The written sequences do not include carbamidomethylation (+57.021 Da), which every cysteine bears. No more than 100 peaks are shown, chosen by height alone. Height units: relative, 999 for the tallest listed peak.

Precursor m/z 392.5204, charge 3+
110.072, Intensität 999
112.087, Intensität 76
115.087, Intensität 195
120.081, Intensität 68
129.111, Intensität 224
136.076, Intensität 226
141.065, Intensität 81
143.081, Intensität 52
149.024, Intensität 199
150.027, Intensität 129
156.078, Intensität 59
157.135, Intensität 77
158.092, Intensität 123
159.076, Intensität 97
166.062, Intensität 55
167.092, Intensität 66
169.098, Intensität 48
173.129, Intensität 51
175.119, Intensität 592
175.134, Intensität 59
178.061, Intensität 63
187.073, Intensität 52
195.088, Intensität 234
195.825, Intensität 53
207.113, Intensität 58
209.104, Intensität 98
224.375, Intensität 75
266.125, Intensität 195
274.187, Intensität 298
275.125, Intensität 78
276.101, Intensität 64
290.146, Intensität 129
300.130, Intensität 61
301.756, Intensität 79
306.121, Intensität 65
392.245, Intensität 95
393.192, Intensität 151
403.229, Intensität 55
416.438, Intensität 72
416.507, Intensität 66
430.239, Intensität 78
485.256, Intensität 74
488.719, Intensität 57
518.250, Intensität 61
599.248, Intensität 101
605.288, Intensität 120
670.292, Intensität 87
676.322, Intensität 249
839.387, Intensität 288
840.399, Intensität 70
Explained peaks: y1 +R (175.12); y2 +V (274.19); y3 +E (403.23); y4 +D (518.25); y5 +S (605.29); y6 +A (676.32); y7 +Y (839.39); y8^2 +H (488.72); b2 +AA (143.08); y1-17 (158.09); a2 (115.09); internal AS-18 (141.07); internal AS (159.08); internal GH-28 (167.09); internal GH (195.09); internal AGH (266.13); imm H (110.07); imm R-17 (112.09); imm Y (136.08)
Top candidate: AAGHYASDEVR - almost certain
Error: +2.3 ppm
Share of listed intensity explained: 61%
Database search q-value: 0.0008
Species: Homo sapiens
Observed mass: 1174.539 Da
Specificity: one end was not made by the enzyme

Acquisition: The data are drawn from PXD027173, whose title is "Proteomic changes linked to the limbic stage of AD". This one is from Homo sapiens. Conditions of this sample: material: brain tissue, entorhinal cortex; clinical group: Alzheimer's disease (Braak stage III-IV); extract: NAS-d3 chemical acetylation, unenriched peptides (global proteome and acetylome). Digestion of the proteins employed trypsin. MS/MS on Q Exactive HF, fragmentation by HCD.